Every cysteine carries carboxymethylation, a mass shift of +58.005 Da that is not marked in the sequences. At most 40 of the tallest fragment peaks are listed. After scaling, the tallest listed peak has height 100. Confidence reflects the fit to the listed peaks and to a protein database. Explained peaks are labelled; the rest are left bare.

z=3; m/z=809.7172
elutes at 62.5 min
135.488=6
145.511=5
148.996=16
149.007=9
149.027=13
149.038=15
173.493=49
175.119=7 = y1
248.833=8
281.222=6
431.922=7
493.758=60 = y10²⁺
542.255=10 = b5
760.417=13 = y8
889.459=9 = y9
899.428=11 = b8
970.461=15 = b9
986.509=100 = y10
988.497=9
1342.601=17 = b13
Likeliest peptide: [Formyl]-KGQEADLEAGGEEVPEANGSAGKR (35%)
Neutral mass: 2426.130 Da

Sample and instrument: The biological source of the sample is Homo sapiens. Experimental condition: material: immortalized podocytes, streptavidin pulldown; treatment: BioID bait Cdc42; genotype: wild type. Peptides were produced with trypsin as the protease. Acquisition instrument: Orbitrap Fusion.